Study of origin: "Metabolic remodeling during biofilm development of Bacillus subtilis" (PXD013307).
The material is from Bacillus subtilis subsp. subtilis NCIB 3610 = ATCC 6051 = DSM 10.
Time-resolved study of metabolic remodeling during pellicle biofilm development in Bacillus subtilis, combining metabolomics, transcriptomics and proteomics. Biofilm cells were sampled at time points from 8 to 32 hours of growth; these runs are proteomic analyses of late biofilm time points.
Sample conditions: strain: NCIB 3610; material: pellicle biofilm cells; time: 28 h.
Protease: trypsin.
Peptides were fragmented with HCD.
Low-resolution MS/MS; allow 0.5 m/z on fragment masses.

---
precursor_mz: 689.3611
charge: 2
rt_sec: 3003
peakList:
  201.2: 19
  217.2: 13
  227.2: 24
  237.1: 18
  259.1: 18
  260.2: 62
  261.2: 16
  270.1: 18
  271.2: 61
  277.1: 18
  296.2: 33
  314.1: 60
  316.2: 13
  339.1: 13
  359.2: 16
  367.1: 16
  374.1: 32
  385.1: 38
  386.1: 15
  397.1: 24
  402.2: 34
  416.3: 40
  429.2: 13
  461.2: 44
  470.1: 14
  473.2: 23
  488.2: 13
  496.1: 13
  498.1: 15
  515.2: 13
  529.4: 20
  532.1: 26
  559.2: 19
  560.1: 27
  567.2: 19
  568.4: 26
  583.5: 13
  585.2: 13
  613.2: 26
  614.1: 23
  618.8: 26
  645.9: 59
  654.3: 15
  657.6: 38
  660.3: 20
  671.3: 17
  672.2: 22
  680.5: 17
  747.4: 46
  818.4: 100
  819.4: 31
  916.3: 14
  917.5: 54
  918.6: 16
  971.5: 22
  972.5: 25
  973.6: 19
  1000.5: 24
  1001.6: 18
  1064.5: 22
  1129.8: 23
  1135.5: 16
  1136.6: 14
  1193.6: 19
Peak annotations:
260.2: y2 +LK
359.2: y3 +V
416.3: y4 +G
529.4: y5 +L
660.3: y6 +M
747.4: y7 +S
374.1: y7++
818.4: y8 +A
917.5: y9 +V
1064.5: y10 +M(+15.99)
1193.6: y11 +E
645.9: y12++ +P
314.1: b3 +SPE
461.2: b4 +M(+15.99)
560.1: b5 +V
296.2: b3-H2O
613.2: b6-H2O
532.1: a5
680.5: prec-H2O++
819.4: y8 iso1
918.6: y9 iso1
Peptide call: SPEM(+15.99)VASMLGVLK (prob. 99%)
Mass error: +2.4 ppm; Intensity explained: 47%; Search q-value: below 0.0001; Protein's organism: Bacillus subtilis; Stretches of unproven order: L12-K13